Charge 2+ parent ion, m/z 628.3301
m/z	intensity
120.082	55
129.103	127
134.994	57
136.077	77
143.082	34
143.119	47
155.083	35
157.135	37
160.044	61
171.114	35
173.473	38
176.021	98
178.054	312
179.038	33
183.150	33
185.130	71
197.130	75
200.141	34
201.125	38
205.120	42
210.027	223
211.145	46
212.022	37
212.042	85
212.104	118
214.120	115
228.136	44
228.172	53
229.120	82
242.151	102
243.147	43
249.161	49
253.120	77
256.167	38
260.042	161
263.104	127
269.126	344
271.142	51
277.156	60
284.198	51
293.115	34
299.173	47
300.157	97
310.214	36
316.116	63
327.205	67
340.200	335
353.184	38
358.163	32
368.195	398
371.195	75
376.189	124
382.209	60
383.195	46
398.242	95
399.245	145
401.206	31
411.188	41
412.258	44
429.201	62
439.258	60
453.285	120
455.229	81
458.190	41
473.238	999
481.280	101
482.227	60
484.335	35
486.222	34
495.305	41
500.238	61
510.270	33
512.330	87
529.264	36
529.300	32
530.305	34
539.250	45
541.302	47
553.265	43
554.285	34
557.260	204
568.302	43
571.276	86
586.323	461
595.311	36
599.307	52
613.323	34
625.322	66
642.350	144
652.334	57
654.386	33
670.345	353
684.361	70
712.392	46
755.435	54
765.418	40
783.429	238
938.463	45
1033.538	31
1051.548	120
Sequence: AAVEEGILPGGGVS - 0.99
Monoisotopic mass: 1254.6456 Da | Precursor mass error: +0.1 ppm | Intensity explained: 51% | Backbone bonds with an ion: 9 of 13 | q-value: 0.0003 | Peptide ends: one end was not made by the enzyme
Identified fragments:
ion	m/z
b2	143.082
y2	205.120
int(PGG)	212.104
int(GGV)	214.120
b3	242.151
int(PGGG)	269.126
int(GGGV)	271.142
int(GIL)	284.198
int(AVE)	300.157
int(EEG)	316.116
b4-H2O	353.184
int(VEE)	358.163
int(PGGGV)	368.195
b4	371.195
y5	376.189
int(AVEE)	429.201
y6-H2O	455.229
y6	473.238
b5-H2O	482.227
b5	500.238
a6	529.264
b6-H2O	539.250
b6	557.260
y7	586.323
a7	642.350
b7-H2O	652.334
b7	670.345
a8	755.435
b8-H2O	765.418
b8	783.429
b12-H2O	1033.538
b12	1051.548

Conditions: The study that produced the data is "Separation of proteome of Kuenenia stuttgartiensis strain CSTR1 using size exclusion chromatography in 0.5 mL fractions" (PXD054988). Organism: Candidatus Kuenenia stuttgartensis. Protein digestion was performed with trypsin. The instrument in this experiment was Orbitrap Fusion; ions were fragmented by HCD.